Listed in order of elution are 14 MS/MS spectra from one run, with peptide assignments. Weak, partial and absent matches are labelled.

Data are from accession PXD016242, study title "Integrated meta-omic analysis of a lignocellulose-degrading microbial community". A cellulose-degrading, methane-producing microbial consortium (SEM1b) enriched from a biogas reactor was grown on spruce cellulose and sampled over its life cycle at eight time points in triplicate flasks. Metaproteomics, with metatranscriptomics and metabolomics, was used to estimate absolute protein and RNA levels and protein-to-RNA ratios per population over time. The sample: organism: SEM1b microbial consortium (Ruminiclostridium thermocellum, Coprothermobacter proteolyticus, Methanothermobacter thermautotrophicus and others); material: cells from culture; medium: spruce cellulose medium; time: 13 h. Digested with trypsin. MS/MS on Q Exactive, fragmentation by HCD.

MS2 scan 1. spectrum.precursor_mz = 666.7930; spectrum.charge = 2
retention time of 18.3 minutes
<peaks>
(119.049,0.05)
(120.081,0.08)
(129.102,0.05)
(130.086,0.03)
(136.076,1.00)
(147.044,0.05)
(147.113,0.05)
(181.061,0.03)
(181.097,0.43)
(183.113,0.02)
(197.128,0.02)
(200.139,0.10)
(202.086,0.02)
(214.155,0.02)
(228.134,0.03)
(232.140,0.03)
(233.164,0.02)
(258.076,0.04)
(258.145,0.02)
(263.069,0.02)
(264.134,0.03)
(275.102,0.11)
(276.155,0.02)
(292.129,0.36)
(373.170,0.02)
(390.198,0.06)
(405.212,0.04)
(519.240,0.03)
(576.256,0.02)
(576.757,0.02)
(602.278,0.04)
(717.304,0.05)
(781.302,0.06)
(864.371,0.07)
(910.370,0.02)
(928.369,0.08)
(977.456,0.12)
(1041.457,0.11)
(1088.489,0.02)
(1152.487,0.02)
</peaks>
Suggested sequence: not identified

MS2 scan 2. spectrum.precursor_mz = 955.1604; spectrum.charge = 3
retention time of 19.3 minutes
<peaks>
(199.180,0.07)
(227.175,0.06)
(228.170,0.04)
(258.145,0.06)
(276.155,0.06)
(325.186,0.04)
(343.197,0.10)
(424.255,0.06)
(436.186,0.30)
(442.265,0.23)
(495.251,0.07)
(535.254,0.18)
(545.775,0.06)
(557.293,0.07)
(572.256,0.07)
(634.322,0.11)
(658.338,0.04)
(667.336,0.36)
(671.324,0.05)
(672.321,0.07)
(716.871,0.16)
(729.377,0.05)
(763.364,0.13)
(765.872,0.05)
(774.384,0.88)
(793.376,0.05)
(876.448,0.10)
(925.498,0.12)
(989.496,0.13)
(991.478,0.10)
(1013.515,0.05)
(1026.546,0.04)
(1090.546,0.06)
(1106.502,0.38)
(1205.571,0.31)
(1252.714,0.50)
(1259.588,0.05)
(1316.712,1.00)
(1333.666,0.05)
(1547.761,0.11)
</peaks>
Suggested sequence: unidentified

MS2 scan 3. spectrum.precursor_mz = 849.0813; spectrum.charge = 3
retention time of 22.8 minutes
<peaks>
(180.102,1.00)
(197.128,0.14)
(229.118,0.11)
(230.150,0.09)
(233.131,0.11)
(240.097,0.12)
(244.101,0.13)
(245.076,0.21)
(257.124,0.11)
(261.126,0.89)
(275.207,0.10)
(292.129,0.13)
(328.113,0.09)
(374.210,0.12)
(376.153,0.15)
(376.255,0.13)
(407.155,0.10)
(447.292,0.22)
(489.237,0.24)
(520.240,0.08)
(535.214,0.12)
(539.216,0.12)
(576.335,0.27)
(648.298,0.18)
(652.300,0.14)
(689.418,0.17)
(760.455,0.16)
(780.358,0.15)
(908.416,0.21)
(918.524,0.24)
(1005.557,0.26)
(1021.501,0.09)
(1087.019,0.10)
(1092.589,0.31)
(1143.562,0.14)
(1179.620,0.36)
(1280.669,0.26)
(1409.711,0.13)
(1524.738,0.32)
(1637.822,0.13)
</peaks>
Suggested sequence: not identified

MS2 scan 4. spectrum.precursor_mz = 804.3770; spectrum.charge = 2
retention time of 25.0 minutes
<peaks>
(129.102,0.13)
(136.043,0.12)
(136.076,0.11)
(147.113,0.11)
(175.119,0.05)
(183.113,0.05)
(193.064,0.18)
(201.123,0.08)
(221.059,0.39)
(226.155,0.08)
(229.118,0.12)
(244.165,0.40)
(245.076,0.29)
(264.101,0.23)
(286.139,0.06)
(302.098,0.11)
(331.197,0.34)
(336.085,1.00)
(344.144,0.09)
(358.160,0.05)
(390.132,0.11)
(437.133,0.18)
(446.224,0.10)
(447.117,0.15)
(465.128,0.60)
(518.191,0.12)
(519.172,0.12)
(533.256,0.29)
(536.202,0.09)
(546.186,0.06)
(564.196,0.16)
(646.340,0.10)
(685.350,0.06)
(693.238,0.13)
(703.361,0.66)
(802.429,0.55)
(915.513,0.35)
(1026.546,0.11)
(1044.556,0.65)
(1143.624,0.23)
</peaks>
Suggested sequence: unidentified

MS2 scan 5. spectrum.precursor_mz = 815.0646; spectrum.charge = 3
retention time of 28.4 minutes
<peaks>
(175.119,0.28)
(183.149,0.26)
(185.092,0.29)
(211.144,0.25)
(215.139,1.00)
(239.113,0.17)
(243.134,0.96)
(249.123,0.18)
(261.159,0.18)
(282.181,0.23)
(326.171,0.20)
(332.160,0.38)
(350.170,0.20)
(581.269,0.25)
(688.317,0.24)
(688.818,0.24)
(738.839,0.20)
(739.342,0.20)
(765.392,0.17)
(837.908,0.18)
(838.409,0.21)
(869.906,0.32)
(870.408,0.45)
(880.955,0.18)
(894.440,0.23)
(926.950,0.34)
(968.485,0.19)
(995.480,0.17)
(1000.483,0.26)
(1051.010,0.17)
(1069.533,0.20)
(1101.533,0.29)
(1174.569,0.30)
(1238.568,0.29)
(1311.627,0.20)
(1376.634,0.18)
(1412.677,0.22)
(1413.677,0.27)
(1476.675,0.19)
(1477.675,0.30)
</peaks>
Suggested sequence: no confident match

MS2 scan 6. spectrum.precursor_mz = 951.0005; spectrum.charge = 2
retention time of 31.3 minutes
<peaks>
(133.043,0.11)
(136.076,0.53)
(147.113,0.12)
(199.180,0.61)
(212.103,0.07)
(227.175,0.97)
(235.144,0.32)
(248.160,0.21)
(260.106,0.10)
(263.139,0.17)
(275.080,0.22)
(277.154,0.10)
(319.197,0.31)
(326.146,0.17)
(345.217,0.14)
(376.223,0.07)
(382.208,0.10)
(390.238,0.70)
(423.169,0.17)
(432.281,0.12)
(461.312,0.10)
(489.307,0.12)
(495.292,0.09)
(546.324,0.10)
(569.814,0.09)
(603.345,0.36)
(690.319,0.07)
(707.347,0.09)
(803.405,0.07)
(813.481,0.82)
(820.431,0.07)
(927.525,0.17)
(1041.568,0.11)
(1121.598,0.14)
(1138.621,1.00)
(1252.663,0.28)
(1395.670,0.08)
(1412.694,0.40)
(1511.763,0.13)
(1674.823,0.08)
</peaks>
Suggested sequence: unassigned

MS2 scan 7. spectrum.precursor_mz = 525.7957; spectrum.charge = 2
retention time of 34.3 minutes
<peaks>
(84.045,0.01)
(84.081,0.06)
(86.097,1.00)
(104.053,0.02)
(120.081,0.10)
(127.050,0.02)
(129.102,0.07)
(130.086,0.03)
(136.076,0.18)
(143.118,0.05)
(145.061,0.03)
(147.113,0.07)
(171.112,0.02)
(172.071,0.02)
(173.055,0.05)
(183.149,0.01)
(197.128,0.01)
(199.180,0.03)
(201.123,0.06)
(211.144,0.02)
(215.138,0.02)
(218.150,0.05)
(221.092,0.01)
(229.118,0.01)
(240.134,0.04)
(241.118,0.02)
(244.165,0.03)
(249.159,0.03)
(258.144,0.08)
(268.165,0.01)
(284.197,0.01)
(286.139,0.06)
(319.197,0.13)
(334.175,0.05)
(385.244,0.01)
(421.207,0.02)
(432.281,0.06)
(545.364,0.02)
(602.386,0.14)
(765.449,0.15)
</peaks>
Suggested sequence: unknown

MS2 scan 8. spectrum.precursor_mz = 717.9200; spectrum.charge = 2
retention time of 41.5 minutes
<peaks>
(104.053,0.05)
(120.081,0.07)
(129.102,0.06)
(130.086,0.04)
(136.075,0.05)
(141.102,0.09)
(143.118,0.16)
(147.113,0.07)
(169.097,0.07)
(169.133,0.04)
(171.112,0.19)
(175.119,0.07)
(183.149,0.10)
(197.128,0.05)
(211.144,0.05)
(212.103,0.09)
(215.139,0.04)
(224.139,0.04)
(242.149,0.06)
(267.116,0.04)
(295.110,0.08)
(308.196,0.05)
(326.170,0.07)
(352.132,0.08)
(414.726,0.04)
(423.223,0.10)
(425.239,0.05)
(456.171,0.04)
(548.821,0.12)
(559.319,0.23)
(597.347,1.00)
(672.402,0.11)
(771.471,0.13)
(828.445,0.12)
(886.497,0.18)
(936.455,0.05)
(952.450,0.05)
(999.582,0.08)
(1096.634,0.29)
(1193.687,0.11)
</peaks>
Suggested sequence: no peptide assigned

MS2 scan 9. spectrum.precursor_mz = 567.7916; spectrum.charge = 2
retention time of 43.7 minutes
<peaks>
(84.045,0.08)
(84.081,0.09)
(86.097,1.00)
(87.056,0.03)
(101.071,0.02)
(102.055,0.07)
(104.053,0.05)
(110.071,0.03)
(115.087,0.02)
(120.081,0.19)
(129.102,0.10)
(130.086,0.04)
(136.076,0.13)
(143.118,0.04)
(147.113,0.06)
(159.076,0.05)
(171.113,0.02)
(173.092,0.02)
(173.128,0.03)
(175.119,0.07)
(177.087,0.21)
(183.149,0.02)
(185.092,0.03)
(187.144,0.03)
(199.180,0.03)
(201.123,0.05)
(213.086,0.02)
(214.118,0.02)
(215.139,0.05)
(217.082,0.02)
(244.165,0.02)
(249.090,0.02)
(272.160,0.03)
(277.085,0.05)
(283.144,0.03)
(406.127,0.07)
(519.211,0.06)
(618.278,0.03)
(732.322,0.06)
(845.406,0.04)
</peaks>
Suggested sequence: M[Oxidation]EEIVNILTG (confidence 90%)
Fragment annotation: 86.097 -> Imm-L/I; 177.087 -> y2; 84.045 -> Imm-E-H2O; 406.127 -> b3; 102.055 -> Imm-E; 519.211 -> b4; 732.322 -> b6; 277.085 -> b2; 215.139 -> internal LT; 159.076 -> y2-H2O; 104.053 -> Imm-M; 845.406 -> b7; 187.144 -> internal LT-CO; 87.056 -> Imm-N; 272.160 -> y3-H2O; 618.278 -> b5; 214.118 -> internal VN; 213.086 -> b2-CH4SO; 249.090 -> a2

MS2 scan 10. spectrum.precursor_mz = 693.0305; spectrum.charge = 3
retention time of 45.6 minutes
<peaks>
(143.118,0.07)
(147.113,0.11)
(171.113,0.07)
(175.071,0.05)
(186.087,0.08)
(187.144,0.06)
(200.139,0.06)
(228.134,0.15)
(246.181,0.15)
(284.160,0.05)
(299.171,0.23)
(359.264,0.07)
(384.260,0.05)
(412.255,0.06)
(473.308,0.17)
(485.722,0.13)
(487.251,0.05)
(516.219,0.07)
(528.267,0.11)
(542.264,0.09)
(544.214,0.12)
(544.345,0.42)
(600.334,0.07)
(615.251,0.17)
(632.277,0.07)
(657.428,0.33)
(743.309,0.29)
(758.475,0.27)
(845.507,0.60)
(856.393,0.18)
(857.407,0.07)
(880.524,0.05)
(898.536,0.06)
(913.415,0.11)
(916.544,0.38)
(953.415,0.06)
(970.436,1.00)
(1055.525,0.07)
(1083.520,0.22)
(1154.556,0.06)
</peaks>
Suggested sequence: unidentified

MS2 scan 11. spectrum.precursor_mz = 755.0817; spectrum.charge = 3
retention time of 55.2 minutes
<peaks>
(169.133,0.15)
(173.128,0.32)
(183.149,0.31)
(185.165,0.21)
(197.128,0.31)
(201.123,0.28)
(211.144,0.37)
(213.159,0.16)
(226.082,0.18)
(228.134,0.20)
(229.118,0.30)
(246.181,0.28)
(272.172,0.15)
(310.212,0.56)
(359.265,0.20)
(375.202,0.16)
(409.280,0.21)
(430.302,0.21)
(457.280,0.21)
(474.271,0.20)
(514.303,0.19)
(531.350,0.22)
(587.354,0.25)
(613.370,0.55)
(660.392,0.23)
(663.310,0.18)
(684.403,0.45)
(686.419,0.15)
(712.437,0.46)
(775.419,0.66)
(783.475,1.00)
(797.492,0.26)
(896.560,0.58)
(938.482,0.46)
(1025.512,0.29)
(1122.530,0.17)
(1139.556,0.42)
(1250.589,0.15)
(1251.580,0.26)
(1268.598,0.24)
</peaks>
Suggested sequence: not identified

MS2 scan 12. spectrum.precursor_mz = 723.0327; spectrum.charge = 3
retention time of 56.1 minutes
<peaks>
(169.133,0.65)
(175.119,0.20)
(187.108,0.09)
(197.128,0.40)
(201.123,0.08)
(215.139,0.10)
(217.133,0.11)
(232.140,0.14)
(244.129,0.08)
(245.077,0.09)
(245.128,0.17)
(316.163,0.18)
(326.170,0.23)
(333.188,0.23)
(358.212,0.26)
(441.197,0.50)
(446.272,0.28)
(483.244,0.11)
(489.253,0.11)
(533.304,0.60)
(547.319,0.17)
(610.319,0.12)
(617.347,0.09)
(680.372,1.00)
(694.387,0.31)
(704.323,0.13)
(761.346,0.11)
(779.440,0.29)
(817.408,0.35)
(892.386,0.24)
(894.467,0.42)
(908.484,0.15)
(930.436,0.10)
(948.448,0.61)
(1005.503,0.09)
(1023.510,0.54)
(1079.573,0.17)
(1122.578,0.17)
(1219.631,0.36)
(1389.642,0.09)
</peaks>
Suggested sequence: DIDKPFAM[Oxidation]PVEDVFTITGR (confidence 90%)
Fragment annotation: 694.387 -> y6; 446.272 -> y4; 333.188 -> y3; 175.119 -> y1; 316.163 -> y3-NH3; 547.319 -> y5; 908.484 -> y8; 232.140 -> y2; 201.123 -> a2

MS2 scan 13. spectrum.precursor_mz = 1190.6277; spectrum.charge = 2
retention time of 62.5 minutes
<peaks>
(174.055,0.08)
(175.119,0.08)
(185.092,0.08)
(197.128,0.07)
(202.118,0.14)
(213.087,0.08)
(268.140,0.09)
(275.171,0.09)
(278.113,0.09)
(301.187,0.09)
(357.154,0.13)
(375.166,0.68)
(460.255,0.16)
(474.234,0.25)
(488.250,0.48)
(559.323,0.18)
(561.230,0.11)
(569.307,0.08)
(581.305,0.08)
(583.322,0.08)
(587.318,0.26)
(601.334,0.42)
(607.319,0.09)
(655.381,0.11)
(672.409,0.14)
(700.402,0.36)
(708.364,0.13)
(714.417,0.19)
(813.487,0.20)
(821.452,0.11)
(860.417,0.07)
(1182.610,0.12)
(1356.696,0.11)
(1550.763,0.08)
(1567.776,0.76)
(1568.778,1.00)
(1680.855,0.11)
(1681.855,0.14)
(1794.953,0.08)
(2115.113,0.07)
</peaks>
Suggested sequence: no peptide assigned

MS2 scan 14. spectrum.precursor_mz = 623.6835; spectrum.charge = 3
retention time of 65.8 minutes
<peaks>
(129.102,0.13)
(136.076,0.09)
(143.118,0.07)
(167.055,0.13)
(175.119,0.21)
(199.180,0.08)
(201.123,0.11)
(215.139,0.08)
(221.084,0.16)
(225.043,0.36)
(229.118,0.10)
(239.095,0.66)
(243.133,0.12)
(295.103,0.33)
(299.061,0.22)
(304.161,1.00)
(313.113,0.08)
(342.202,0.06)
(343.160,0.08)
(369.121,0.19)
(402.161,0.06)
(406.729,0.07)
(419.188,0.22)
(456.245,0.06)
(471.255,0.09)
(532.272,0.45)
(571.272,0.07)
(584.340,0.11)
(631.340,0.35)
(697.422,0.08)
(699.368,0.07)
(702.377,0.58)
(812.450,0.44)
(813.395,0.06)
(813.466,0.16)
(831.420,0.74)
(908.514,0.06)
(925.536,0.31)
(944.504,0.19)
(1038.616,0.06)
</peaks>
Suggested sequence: unassigned